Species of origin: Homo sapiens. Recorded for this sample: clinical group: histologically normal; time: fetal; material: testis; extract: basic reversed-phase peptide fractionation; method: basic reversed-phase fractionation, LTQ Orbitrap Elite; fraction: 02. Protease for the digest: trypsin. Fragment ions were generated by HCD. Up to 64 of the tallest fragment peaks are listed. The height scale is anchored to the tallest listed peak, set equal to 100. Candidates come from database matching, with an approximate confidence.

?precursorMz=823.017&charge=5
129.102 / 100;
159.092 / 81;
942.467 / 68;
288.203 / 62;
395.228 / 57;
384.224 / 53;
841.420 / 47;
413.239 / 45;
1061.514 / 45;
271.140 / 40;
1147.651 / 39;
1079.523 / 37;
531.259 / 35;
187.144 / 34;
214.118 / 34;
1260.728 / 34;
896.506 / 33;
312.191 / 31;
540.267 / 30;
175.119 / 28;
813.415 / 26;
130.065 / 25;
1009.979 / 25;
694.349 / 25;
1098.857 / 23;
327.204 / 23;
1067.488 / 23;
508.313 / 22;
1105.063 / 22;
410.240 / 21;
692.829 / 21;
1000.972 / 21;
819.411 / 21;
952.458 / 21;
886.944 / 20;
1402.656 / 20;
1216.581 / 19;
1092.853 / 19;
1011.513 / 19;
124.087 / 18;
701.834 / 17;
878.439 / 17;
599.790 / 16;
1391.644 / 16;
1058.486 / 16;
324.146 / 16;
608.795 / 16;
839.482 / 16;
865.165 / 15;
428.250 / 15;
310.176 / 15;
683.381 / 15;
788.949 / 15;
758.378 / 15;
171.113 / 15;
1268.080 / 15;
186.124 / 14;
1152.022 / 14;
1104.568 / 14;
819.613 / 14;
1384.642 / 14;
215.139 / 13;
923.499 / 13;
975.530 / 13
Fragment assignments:
| m/z | ion |
|---|---|
| 175.119 | y_1 +R |
| 288.203 | y_2 +L |
| 694.349 | y_5 +YNE |
| 841.420 | y_6 +F |
| 942.467 | y_7 +T |
| 1079.523 | y_8 +H |
| 540.267 | y_8++ |
| 1216.581 | y_9 +H |
| 608.795 | y_9++ |
| 1402.656 | y_10 +W |
| 701.834 | y_10++ |
| 758.378 | y_11++ +I |
| 886.944 | y_13++ +EK |
| 952.458 | y_14++ +M |
| 1009.979 | y_15++ +D |
| 1067.488 | y_16++ +D |
| 1268.080 | y_19++ +TNW |
| 788.949 | b_14++ |
| 839.482 | b_15++ +T |
| 896.506 | b_16++ +N |
| 1104.568 | b_19++ +WDD |
| 1011.513 | b_25+++ |
| 1061.514 | y_8-H2O |
| 531.259 | y_8-H2O++ |
| 599.790 | y_9-H2O++ |
| 1384.642 | y_10-H2O |
| 692.829 | y_10-H2O++ |
| 813.415 | y_12-H2O++ |
| 878.439 | y_13-NH3++ |
| 1000.972 | y_15-H2O++ |
| 1058.486 | y_16-H2O++ |
| 1152.022 | y_17-NH3++ |
| 819.411 | precursor-H2O^5 |
| 819.613 | precursor-NH3^5 |
| 171.113 | internal GI |
| 187.144 | internal LT-CO |
| 215.139 | internal LT |
| 324.146 | internal WH |
| 428.250 | internal IVTN |
| 159.092 | immonium W |
| 1105.063 | b_19++ iso1 |
Leading candidate: [+42.0106]-GILTLKYPIEHGIVTNWDDMEKIWHHTFYNELR
P(correct): 0.99
Monoisotopic mass: 4110.0462 Da; Explained intensity: 60%; Precursor neutral mass: 4110.049 Da